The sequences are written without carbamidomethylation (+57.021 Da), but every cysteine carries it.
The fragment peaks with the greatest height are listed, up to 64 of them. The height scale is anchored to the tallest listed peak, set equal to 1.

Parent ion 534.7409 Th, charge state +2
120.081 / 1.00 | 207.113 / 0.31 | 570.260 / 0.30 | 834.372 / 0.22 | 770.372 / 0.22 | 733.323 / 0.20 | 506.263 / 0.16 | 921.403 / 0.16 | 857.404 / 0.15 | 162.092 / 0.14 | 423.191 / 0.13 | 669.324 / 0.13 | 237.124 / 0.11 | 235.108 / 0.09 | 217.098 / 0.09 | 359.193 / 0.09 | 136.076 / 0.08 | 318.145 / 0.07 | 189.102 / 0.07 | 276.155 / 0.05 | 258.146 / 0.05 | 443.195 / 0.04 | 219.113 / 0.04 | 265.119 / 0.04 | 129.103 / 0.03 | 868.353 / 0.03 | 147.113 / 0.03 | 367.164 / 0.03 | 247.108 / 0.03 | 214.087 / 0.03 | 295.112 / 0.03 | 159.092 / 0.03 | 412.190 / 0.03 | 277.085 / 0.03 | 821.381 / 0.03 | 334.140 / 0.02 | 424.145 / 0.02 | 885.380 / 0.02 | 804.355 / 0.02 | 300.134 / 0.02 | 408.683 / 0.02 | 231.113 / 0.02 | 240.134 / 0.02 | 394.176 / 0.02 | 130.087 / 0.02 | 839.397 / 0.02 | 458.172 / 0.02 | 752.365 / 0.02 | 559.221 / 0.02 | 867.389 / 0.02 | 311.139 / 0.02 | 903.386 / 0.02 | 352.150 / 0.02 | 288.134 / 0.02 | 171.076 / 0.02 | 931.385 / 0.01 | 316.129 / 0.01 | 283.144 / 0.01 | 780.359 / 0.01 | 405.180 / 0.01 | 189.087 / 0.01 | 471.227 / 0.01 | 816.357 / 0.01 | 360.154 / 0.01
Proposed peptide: FSTYFM(ox)EK
Probability correct: 99%
Formula: C50H69N9O15S; Precursor error: +3.6 ppm; Intensity explained: 86%; From protein: Uncharacterized protein KIAA0930 (KIAA0930, Q6ICG6); Location: 36-43; Observed mass: 1067.467 Da; Residues whose order the peaks leave open: none
Labelled peaks: 147.113 (y1+ +K); 276.155 (y2+ +E); 423.191 (y3+ +M(ox)); 570.260 (y4+ +F); 733.323 (y5+ +Y); 367.164 (y5++); 834.372 (y6+ +T); 921.403 (y7+ +S); 235.108 (b2+ +FS); 129.103 (y1-H2O+); 130.087 (y1-NH3+); 258.146 (y2-H2O+); 359.193 (y3-CH4SO+); 405.180 (y3-H2O+); 506.263 (y4-CH4SO+); 669.324 (y5-CH4SO+); 770.372 (y6-CH4SO+); 816.357 (y6-H2O+); 408.683 (y6-H2O++); 857.404 (y7-CH4SO+); 903.386 (y7-H2O+); 217.098 (b2-H2O+); 318.145 (b3-H2O+); 207.113 (a2+); 171.076 (internal-ST-H2O); 189.087 (internal-ST); 237.124 (internal-TY-CO); 247.108 (internal-TY-H2O); 265.119 (internal-TY); 277.085 (internal-M(ox)E); 283.144 (internal-YF-CO); 295.112 (internal-FM(ox)); 311.139 (internal-YF); 334.140 (internal-STY-H2O); 352.150 (internal-STY); 394.176 (internal-TYF-H2O); 412.190 (internal-TYF); 458.172 (internal-YFM(ox)); 559.221 (internal-TYFM(ox)); 120.081 (immonium F); 136.076 (immonium Y)

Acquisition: Taxon: Homo sapiens. The fragmentation method was HCD.